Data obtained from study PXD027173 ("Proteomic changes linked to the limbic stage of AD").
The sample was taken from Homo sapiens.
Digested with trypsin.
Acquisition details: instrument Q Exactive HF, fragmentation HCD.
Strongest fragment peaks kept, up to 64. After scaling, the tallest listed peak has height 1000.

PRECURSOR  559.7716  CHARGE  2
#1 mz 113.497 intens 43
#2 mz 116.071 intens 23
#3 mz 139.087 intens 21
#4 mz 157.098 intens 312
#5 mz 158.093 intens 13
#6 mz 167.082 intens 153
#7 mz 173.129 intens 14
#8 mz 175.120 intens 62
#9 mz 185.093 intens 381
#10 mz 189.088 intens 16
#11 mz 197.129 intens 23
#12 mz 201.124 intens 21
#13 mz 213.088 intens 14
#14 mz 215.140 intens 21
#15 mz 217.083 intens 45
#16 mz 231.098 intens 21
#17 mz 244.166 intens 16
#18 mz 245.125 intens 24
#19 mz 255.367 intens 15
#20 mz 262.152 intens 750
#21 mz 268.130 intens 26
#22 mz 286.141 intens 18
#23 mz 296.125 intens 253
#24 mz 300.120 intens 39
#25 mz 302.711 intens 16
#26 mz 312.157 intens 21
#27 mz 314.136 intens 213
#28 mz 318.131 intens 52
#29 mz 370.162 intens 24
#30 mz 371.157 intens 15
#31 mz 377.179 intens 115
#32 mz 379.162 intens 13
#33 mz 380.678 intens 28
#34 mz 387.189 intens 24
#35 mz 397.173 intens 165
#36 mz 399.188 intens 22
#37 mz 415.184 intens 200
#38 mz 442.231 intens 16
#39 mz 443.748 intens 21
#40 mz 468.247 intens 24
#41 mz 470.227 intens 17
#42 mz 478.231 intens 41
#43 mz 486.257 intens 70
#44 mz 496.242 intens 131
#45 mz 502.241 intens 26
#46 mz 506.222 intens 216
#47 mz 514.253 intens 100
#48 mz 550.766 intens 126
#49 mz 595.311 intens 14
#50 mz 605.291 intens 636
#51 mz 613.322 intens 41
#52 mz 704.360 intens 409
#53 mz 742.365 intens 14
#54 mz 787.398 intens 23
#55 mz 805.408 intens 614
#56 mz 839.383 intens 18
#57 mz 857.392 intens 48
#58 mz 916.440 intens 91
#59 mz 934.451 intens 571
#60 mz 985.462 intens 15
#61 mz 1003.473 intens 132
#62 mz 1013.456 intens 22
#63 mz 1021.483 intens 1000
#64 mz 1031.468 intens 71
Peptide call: PSETVVEDSR, 0.99
Error: +3.1 ppm
Bond coverage: 9 of 9
Protein's organism: Homo sapiens
Measured neutral mass: 1117.529 Da
Cleavage: one end was not made by the enzyme
Stretches of unproven order: none
Assigned peaks:
#1 mz 113.497 intens 43 ?
#2 mz 116.071 intens 23 ?
#3 mz 139.087 intens 21 ?
#4 mz 157.098 intens 312 a2
#5 mz 158.093 intens 13 y1-NH3
#6 mz 167.082 intens 153 b2-H2O
#7 mz 173.129 intens 14 int TV-CO
#8 mz 175.120 intens 62 y1
#9 mz 185.093 intens 381 b2
#10 mz 189.088 intens 16 int SE-CO
#11 mz 197.129 intens 23 ?
#12 mz 201.124 intens 21 int TV
#13 mz 213.088 intens 14 int ET-H2O
#14 mz 215.140 intens 21 ?
#15 mz 217.083 intens 45 int SE
#16 mz 231.098 intens 21 int ET
#17 mz 244.166 intens 16 ?
#18 mz 245.125 intens 24 y2-NH3
#19 mz 255.367 intens 15 ?
#20 mz 262.152 intens 750 y2
#21 mz 268.130 intens 26 ?
#22 mz 286.141 intens 18 a3
#23 mz 296.125 intens 253 b3-H2O
#24 mz 300.120 intens 39 int SET-H2O
#25 mz 302.711 intens 16 ?
#26 mz 312.157 intens 21 ?
#27 mz 314.136 intens 213 b3
#28 mz 318.131 intens 52 int SET
#29 mz 370.162 intens 24 ?
#30 mz 371.157 intens 15 ?
#31 mz 377.179 intens 115 y3
#32 mz 379.162 intens 13 ?
#33 mz 380.678 intens 28 ?
#34 mz 387.189 intens 24 a4
#35 mz 397.173 intens 165 b4-H2O
#36 mz 399.188 intens 22 ?
#37 mz 415.184 intens 200 b4
#38 mz 442.231 intens 16 ?
#39 mz 443.748 intens 21 ?
#40 mz 468.247 intens 24 ?
#41 mz 470.227 intens 17 ?
#42 mz 478.231 intens 41 ?
#43 mz 486.257 intens 70 a5
#44 mz 496.242 intens 131 b5-H2O
#45 mz 502.241 intens 26 y9-H2O++
#46 mz 506.222 intens 216 y4
#47 mz 514.253 intens 100 b5
#48 mz 550.766 intens 126 parent-H2O++
#49 mz 595.311 intens 14 b6-H2O
#50 mz 605.291 intens 636 y5
#51 mz 613.322 intens 41 b6
#52 mz 704.360 intens 409 y6
#53 mz 742.365 intens 14 b7
#54 mz 787.398 intens 23 y7-H2O
#55 mz 805.408 intens 614 y7
#56 mz 839.383 intens 18 b8-H2O
#57 mz 857.392 intens 48 b8
#58 mz 916.440 intens 91 y8-H2O
#59 mz 934.451 intens 571 y8
#60 mz 985.462 intens 15 ?
#61 mz 1003.473 intens 132 y9-H2O
#62 mz 1013.456 intens 22 ?
#63 mz 1021.483 intens 1000 y9
#64 mz 1031.468 intens 71 ?